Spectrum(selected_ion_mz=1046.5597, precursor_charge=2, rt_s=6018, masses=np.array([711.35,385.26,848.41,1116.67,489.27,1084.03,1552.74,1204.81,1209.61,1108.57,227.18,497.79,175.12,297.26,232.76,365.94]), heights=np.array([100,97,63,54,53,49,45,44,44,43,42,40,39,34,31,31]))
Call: IILTVDDITFLHPHGGTSR
Reliability: 90%
Modified residues: none; Molecular formula: C94H150N26O28; Explained intensity: 46%; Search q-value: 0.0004; From protein: Retinal guanylyl cyclase 1 (GUCY2D, Q02846); Protein's organism: Homo sapiens; Stretches of unproven order: L3-V5, D6-I8, F10-L11, P13-S18
Peak annotations: 175.12 y1+; 227.18 b2+; 711.35 y7+; 848.41 y8+; 1108.57 y10+; 1209.61 y11+; 1552.74 y14+

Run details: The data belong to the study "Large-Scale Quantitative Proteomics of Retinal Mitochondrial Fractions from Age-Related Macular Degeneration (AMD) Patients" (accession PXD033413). Sample origin: Homo sapiens. Digestion of the proteins employed trypsin. MS/MS acquired on Orbitrap Fusion Lumos.